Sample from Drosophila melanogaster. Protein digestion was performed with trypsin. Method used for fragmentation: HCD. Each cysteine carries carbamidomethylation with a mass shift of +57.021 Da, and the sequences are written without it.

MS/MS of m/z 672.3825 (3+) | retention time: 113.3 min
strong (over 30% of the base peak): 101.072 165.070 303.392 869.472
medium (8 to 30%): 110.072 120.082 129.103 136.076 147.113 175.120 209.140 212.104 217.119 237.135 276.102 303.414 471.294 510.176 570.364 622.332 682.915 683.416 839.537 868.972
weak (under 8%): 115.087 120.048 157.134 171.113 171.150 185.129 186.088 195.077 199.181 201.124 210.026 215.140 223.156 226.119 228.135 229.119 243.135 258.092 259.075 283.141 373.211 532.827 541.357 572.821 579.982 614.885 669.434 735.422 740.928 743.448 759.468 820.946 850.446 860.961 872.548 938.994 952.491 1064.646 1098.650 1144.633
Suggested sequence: HNISVAIDTPQGLVVPNIK
Assignment confidence: 99%
Mods: none
Theoretical neutral mass: 2014.1211 Da
Precursor error: +2.3 ppm
From protein: Dihydrolipoamide acetyltransferase component of pyruvate dehydrogenase complex (Dbct, Q9VXY3)
Location: 324-342
Specificity: one end was not made by the enzyme
Explained peaks: 147.113 is y1 | 471.294 is y4 | 570.364 is y5 | 669.434 is y6 | 839.537 is y8 | 1064.646 is y10 | 532.827 is y10²⁺ | 622.332 is b6 | 735.422 is b7 | 850.446 is b8 | 129.103 is y1-H2O | 869.472 is b17-H2O²⁺ | 283.141 is internal PQG | 101.072 is imm. Q | 110.072 is imm. H